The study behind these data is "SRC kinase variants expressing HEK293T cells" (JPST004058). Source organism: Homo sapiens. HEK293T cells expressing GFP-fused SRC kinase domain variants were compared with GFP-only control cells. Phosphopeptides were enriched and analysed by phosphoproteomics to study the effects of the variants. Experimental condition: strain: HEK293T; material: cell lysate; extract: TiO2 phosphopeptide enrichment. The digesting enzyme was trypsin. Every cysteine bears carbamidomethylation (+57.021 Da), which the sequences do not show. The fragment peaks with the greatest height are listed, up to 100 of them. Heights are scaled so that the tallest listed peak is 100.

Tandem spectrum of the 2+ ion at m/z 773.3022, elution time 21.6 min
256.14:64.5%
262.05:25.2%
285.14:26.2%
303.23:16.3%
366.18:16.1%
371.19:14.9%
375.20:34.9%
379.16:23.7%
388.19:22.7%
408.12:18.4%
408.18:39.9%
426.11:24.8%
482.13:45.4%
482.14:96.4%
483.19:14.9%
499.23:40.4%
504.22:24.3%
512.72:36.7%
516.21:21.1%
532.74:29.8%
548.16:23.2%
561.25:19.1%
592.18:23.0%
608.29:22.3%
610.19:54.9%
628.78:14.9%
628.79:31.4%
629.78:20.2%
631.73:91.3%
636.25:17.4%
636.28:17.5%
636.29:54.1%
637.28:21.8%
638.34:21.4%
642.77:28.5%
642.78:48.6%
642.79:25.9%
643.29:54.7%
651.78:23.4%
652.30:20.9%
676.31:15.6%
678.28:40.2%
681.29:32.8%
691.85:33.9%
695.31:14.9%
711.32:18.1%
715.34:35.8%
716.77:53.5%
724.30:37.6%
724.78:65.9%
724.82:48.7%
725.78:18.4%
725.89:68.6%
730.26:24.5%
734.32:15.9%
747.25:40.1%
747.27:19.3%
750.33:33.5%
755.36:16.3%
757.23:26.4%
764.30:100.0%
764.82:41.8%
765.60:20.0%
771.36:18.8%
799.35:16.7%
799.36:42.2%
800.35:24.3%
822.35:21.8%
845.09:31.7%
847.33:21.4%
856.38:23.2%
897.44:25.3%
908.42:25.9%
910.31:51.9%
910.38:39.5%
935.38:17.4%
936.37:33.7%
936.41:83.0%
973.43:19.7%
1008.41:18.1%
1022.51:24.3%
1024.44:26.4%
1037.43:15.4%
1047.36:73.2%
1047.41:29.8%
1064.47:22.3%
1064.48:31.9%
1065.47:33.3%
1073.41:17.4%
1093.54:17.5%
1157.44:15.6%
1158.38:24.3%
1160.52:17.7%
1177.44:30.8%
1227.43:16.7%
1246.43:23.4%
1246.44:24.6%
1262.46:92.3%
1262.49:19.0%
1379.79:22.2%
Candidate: PWSQHYHQGYY[+79.9663] (0.99)
Mods: phosphorylation on Y11
Elemental formula: C70H85N18O21P
Calculated monoisotopic mass: 1544.5874 Da
Explained intensity: 36%
Backbone bonds with an ion: 9 of 10
Species: Homo sapiens
Residues whose order the peaks leave open: S3-Q4
Interpreted peaks:
ion	m/z
y1	262.05
y3	482.14
y4	610.19
y5	747.25
y6	910.31
y7	1047.36
y9	1262.46
y9^2	631.73
y10^2	724.78
b4	499.23
b5	636.29
b6	799.36
b7	936.41
b8	1064.47
b8^2	532.74
b9^2	561.25
b10^2	642.78
y4-H2O	592.18
y8-NH3	1158.38
a6	771.36
a7	908.42
parent-H3PO4^2	724.30
parent-H2O^2	764.30